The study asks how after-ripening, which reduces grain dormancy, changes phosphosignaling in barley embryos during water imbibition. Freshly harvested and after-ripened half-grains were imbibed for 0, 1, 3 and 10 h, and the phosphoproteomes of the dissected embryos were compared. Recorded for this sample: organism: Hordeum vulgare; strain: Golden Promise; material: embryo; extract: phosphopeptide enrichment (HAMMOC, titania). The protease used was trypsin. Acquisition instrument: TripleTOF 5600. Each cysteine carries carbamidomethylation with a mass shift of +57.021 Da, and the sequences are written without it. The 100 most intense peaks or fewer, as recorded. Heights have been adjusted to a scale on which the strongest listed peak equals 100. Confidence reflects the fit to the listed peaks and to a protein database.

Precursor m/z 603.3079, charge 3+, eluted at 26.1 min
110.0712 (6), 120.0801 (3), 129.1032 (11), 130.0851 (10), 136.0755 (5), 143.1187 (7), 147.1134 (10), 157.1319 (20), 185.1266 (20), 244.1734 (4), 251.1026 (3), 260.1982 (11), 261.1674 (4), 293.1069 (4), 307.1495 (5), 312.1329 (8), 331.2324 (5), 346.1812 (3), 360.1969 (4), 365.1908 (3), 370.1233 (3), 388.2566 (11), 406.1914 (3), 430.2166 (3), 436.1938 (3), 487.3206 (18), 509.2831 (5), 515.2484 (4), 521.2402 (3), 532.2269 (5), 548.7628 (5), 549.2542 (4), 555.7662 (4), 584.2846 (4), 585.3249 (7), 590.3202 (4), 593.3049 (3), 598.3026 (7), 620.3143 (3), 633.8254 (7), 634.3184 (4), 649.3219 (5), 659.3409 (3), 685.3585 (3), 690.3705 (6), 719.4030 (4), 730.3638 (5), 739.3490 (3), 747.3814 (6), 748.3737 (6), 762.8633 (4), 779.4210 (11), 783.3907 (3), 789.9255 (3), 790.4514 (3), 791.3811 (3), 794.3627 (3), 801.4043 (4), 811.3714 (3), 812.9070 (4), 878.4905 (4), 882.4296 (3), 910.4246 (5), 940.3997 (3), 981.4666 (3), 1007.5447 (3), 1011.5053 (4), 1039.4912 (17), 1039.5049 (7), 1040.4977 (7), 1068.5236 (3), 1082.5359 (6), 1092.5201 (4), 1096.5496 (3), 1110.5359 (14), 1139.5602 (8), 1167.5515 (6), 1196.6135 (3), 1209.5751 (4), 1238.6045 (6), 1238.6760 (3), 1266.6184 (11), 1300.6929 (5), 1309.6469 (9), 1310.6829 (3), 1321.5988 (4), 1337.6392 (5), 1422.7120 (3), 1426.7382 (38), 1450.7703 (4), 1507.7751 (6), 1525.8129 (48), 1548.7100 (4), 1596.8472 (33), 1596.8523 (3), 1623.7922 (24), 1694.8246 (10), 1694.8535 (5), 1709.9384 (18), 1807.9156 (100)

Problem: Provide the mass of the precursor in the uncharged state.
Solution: Computed: 1806.902 Da. Method: (m/z − 1.00728) × 3.

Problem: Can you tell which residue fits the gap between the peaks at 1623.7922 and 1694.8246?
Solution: The interval measures 71.0324 and matches alanine (A), residue mass 71.0371.

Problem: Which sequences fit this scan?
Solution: IAVGS[+79.9663]HREVYEVGALK (confident, 99%)

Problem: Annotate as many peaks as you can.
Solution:
1807.9156  parent
1525.8129  y14-H3PO4
1426.7382  y13-H3PO4
1596.8472  y15-H3PO4
1623.7922  y14
157.1319  a2
185.1266  b2
487.3206  y5
129.1032  y1-H2O
260.1982  y2
388.2566  y4
779.4210  y7
130.0851  y1-NH3
147.1134  y1
1694.8246  y15
110.0712  Imm-H
690.3705  b13-H3PO4++
331.2324  y3
1300.6929  y11
136.0755  Imm-Y
762.8633  y13++
515.2484  b9++
1450.7703  b14-H3PO4
878.4905  y8
1321.5988  b11
1548.7100  b14
685.3585  y12-H3PO4++
739.3490  b13++
1007.5447  y9

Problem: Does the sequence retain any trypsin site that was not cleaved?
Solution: 1; cleavage was missed after R7.